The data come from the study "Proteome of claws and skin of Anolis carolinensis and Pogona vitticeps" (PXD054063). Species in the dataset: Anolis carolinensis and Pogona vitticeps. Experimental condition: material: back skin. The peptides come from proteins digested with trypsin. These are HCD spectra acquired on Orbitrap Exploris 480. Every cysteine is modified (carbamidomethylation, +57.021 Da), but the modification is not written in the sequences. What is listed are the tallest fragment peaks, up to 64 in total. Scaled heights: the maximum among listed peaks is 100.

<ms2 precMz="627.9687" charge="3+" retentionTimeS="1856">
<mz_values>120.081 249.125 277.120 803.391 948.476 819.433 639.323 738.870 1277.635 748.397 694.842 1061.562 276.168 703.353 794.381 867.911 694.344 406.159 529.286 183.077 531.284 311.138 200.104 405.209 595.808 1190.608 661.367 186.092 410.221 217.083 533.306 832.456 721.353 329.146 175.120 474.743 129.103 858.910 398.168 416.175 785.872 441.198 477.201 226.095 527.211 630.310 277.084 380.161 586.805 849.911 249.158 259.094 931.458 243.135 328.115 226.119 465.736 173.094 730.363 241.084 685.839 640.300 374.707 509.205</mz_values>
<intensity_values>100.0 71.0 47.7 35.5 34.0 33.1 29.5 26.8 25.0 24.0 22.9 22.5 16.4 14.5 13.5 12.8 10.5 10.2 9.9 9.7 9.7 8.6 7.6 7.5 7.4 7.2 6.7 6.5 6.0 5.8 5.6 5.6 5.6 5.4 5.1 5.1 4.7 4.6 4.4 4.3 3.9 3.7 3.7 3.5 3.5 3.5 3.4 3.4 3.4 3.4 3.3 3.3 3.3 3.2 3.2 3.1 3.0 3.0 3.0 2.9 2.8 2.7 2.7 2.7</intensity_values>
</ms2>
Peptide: FEEAQSELEASQKETR
Confidence: confident
Mods: none; Formula: C78H124N22O32; Calculated monoisotopic mass: 1880.8752 Da; Error: +4.8 ppm; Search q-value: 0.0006; From protein: Myosin-4-like (LOC110075058, A0ABM5FMB9); Location: 1461-1476; Organism: Pogona vitticeps; Neutral mass: 1880.884 Da
Annotated peaks: 120.081 imm F, 249.125 a2, 277.120 b2, 803.391 y14++, 948.476 y8, 819.433 y7, 639.323 y11++, 738.870 y13++, 1277.635 y11, 748.397 y6, 694.842 y12-NH3++, 1061.562 y9, 276.168 y2, 703.353 y12++, 794.381 y14-H2O++, 867.911 y15++, 694.344 y12-H2O++, 406.159 b3, 531.284 y9++, 311.138 int(EAQ-H2O), 200.104 int(AQ), 405.209 y3, 595.808 y10++, 1190.608 y10, 661.367 y5, 410.221 y7++, 217.083 int(SE), 533.306 y4, 329.146 int(EAQ), 175.120 y1, 474.743 y8++, 858.910 y15-H2O++, 477.201 b4, 630.310 y11-H2O++, 586.805 y10-H2O++, 259.094 int(EE), 931.458 y8-NH3, 243.135 int(EL), 465.736 y8-H2O++, 730.363 y13-NH3++, 241.084 int(EE-H2O), 374.707 y6++